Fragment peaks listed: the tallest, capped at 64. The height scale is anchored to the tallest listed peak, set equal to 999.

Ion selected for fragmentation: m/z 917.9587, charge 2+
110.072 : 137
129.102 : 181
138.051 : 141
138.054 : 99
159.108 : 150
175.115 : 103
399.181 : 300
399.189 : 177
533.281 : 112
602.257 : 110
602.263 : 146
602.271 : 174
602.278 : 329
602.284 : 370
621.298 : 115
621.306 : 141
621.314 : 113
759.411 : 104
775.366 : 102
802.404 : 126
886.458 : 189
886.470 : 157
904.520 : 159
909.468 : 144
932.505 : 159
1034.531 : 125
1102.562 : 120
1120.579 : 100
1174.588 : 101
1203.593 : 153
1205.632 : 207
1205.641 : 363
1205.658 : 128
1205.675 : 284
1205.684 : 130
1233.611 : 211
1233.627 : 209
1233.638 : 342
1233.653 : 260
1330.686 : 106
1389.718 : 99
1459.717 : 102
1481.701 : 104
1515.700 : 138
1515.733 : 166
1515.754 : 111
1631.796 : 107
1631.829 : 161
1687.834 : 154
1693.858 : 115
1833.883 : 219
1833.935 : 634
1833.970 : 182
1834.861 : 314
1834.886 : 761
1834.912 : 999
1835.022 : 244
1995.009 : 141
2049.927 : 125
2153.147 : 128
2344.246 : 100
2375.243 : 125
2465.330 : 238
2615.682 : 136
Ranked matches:
1. SVDYRHKFSLPSVDGQ (very likely)
Modified residues: none | Calculated monoisotopic mass: 1833.9010 Da | Protein match: Cytokine receptor common subunit gamma (IL2RG, P31785) | Taxon: Homo sapiens | Observed mass: 1833.903 Da | Order taken from the database: S1-R5, H6-K7, S12-D14, G15-Q16
Labelled peaks:
- 602.278: y(6)
- 802.404: y(8) +SL
- 621.298: b(5)
- 886.458: b(7) +HK
- 1120.579: b(9) +FS
- 1233.638: b(10) +L
- 1330.686: b(11) +P
- 1631.829: b(14) +SVD
- 1515.754: y(13)-H2O
- 1631.796: y(14)-NH3
- 1102.562: b(9)-H2O
- 159.108: a(2)
- 1205.641: a(10)
- 909.468: parent-NH3²⁺
- 1834.912: parent
- 110.072: H immonium

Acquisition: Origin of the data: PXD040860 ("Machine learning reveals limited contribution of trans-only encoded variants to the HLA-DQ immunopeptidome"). Species sampled: Homo sapiens. No protease step here; the peptides were measured undigested. Analysis was carried out on TripleTOF 5600.